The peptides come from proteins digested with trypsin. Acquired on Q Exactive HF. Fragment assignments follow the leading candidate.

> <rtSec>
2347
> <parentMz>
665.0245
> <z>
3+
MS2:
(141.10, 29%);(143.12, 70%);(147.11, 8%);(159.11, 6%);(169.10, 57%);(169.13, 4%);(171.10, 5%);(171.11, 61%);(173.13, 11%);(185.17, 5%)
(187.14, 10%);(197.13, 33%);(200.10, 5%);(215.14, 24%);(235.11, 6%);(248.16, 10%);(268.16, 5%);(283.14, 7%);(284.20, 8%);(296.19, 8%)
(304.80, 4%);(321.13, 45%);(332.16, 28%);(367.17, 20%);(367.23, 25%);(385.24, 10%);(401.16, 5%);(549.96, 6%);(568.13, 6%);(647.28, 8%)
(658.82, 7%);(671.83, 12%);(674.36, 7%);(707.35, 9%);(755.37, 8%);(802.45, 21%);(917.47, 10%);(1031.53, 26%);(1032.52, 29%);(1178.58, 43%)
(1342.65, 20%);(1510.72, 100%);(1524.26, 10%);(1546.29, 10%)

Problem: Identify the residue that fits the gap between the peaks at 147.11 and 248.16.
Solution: The distance between the peaks is 101.05, which fits the residue mass of threonine (T), 101.05.

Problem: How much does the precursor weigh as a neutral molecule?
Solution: M = (m/z − 1.00728) × 3 = 1992.052 Da.

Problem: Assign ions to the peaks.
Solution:
147.11 → y(1) +K
248.16 → y(2) +T
802.45 → y(7)
917.47 → y(8) +D
1031.53 → y(9) +N
1178.58 → y(10) +F
755.37 → y(13) 2+ +PAY
171.11 → b(2) +AV
284.20 → b(3) +I
385.24 → b(4) +T
367.23 → b(4)-H2O
143.12 → a(2)
268.16 → int VPA
332.16 → int PAY

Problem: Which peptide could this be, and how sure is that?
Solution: AVITVPAYFNDAQRQATK (confidence 99%)

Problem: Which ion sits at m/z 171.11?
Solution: The signal at m/z 171.11 corresponds to b(2), namely the first 2 residues (AV), charge 1+.